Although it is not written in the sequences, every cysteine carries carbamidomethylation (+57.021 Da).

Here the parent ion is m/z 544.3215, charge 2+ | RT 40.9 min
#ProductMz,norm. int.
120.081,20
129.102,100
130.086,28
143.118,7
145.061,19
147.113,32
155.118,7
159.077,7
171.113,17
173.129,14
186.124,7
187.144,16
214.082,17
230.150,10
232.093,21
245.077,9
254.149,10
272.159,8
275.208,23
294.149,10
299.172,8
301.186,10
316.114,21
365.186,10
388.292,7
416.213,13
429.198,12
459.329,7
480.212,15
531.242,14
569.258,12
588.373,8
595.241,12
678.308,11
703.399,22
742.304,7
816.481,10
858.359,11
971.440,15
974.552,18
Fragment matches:
y1 +K 147.113
y2 +K 275.208
y3 +I 388.292
y4 +A 459.329
y5 +E 588.373
y6 +D 703.399
y7 +L 816.481
y9 +GT 974.552
b2 +IG 171.113
b3 +T 272.159
y1-H2O 129.102
y1-NH3 130.086
b3-H2O 254.149
a2 143.118
int DEA 316.114
int LDEA 429.198
Best hit: IGTLDEAIKK
Probability: 99%
Modified residues: none; Chemical formula: C48H86N12O16; Theoretical neutral mass: 1086.6285 Da; Matched intensity: 53%; Taxon: Treponema denticola; Measured neutral mass: 1086.628 Da

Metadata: Species of origin: Treponema denticola ATCC 35405. The enzyme used for digestion was trypsin. Acquisition was done on Q Exactive.